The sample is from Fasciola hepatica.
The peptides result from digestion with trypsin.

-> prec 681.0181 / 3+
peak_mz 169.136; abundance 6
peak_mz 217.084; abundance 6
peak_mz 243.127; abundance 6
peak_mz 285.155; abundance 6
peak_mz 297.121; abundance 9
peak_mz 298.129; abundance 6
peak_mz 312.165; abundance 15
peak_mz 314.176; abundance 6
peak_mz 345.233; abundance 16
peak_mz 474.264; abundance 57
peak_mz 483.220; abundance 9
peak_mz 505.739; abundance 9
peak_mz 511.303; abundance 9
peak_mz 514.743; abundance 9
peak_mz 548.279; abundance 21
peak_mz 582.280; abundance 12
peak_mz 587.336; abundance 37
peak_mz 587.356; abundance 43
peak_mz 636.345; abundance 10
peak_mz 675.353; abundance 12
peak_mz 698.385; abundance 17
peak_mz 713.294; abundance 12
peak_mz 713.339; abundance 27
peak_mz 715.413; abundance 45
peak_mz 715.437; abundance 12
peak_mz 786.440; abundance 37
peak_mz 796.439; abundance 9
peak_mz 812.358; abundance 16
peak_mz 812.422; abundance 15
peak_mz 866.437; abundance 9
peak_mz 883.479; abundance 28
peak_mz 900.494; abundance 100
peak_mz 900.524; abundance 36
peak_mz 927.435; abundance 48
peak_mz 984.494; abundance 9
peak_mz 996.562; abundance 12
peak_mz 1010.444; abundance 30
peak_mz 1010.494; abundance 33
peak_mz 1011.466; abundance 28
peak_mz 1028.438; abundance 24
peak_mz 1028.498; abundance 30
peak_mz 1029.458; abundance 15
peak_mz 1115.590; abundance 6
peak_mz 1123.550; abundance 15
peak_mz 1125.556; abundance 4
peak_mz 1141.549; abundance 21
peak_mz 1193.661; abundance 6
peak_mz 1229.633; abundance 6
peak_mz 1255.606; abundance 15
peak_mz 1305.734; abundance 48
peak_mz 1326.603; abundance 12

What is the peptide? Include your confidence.
VPEQQMVDTINAQLEGIR (high)

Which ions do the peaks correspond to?
ion	m/z
a2	169.136
DT internal	217.084
y4	474.264
PEQQ internal	483.220
b5	582.280
y5	587.356
precursor-NH3(3+)	675.353
y6-NH3	698.385
b6	713.339
y6	715.413
y7	786.440
y8-NH3	883.479
y8	900.494
b8	927.435
y9-NH3	996.562
b9-H2O	1010.444
b10-H2O	1123.550
b10	1141.549
y11	1229.633
b11	1255.606

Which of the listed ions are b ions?
b5, b6, b8, b10 and b11.

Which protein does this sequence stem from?
Programmed cell death 6-interacting protein (D915_006038, A0A4E0RX62), residues 531 to 548.

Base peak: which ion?
For m/z 900.494, the assignment is y8: the last 8 residues (NAQLEGIR), charge 1+.